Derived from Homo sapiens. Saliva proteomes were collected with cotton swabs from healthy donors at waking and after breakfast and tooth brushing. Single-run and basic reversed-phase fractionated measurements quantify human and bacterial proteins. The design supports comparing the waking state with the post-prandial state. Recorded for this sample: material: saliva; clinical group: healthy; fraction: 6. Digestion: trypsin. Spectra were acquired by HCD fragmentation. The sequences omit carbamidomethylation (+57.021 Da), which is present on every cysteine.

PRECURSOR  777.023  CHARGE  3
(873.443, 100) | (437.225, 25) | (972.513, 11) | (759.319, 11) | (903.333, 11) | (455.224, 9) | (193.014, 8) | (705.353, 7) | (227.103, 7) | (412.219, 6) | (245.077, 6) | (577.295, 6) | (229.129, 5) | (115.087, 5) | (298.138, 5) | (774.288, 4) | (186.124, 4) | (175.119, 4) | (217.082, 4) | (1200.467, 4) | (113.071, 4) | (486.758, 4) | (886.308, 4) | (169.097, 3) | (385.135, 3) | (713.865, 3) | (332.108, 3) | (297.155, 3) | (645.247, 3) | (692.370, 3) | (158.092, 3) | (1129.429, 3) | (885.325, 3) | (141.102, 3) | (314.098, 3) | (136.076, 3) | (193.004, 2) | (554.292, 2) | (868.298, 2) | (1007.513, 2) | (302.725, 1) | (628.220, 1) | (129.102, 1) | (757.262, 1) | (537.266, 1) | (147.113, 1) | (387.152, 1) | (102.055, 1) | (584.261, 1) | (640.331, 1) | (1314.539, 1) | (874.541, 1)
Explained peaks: 175.119 y(1) +R, 577.295 y(5), 705.353 y(6) +Q, 873.443 y(8) +PA, 437.225 y(8)++, 972.513 y(9) +V, 486.758 y(9)++, 713.865 y(13)++, 245.077 b(2) +DE, 332.108 b(3) +S, 645.247 b(6) +ANQ, 774.288 b(7) +E, 903.333 b(8) +E, 1129.429 b(10) +PE, 1200.467 b(11) +A, 158.092 y(1)-NH3, 314.098 b(3)-H2O, 385.135 b(4)-H2O, 628.220 b(6)-NH3, 757.262 b(7)-NH3, 885.325 b(8)-H2O, 886.308 b(8)-NH3, 217.082 a(2), 141.102 int. PA-CO, 169.097 int. PA, 227.103 int. EP, 229.129 int. AR(cit), 297.155 int. PAQ, 298.138 int. PEA, 387.152 int. QEE, 455.224 int. PEAR(cit), 554.292 int. PEAR(cit)V, 102.055 imm. E
Peptide call: DESANQEEPEAR(cit)VPAQSESVR (99%)
PTMs: citrullination on R12
Molecular formula: C93H149N29O41
Theoretical neutral mass: 2328.0466 Da
Intensity explained: 82%
Backbone bonds with an ion: 12 of 20
Species: Homo sapiens
Neutral mass: 2328.047 Da
Residues whose order the peaks leave open: D1-E2, A4-Q6, P9-E10, P14-A15, S17-V20